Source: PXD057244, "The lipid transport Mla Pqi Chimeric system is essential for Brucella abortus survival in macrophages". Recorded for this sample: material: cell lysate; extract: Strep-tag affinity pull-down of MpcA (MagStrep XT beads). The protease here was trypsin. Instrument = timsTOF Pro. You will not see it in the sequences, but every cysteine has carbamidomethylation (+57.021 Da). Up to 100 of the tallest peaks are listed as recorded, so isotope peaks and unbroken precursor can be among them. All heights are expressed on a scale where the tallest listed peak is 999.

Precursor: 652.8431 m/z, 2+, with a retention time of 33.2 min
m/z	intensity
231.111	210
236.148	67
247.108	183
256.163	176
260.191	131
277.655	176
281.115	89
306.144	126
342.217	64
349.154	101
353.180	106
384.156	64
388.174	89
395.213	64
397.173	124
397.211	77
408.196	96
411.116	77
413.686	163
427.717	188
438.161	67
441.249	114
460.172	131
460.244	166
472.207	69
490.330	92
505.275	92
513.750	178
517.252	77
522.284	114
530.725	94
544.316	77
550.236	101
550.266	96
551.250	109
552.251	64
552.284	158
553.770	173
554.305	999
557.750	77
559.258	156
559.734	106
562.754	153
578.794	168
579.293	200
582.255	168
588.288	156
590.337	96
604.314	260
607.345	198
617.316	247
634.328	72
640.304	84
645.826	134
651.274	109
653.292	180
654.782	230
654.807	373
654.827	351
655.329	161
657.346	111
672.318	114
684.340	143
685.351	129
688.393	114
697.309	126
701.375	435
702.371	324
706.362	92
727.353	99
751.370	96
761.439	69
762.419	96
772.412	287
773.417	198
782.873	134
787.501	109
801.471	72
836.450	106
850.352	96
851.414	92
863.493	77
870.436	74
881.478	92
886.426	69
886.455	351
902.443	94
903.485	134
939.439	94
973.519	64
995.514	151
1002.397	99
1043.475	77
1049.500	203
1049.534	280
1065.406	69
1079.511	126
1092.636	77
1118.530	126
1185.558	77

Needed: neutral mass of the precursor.
The calculation (m/z − 1.00728) × 2 returns 1303.672 Da.

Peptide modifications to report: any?
Modifications to report: none.

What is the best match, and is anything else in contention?
AAIYNAFPNARP
Probability: 0.99

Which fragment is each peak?
256.163 = b3, 349.154 = internal YNA, 554.305 = y5, 604.314 = b6, 617.316 = y11 2+, 684.340 = y6-NH3, 701.375 = y6, 751.370 = b7, 772.412 = y7, 773.417 = y7 iso1, 886.455 = y8, 1049.500 = y9

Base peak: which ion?
Assignment for m/z 554.305: y5, i.e. the last 5 residues (PNARP), charge 1+.

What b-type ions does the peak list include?
b3, b6 and b7.

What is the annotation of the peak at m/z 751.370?
The signal at m/z 751.370 corresponds to b7, namely the first 7 residues (AAIYNAF), charge 1+.

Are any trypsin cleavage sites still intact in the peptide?
No.